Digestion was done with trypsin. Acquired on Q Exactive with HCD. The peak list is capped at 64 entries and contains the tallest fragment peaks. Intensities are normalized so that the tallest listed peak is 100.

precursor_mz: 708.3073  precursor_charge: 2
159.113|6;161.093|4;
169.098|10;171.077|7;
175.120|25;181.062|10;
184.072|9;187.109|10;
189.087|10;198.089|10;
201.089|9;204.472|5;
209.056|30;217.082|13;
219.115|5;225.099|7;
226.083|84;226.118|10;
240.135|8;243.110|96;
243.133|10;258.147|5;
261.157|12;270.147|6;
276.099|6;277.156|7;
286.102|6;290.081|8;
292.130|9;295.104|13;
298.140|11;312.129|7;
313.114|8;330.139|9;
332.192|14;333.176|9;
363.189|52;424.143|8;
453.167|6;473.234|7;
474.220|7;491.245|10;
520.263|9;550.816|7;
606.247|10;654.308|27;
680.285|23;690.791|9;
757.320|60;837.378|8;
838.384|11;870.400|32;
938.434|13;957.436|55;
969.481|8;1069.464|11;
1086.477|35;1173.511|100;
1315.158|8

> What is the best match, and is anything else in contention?
NQSESLCYQSEK
Certainty: very strong, 99%

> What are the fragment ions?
{"SE-CO internal": 189.087, "SE internal": 217.082, "b2-H2O": 225.099, "b2-NH3": 226.083, "b2": 243.110, "y2-H2O": 258.147, "YQ internal": 292.130, "b3-H2O": 312.129, "b3-NH3": 313.114, "b3": 330.139, "y3": 363.189, "y4-H2O": 473.234, "y4-NH3": 474.220, "y4": 491.245, "y5": 654.308, "y6": 757.320, "y7": 870.400, "y8": 957.436, "y9": 1086.477, "y10": 1173.511}

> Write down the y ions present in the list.
y3, y4, y5, y6, y7, y8, y9 and y10.

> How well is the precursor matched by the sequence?
The m/z calculates to 708.3090, so the error is -2.4 ppm.

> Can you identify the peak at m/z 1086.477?
The ion observed at m/z 1086.477 is y9. It represents the last 9 residues (ESLCYQSEK), charge 1+.

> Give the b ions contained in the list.
b2 and b3.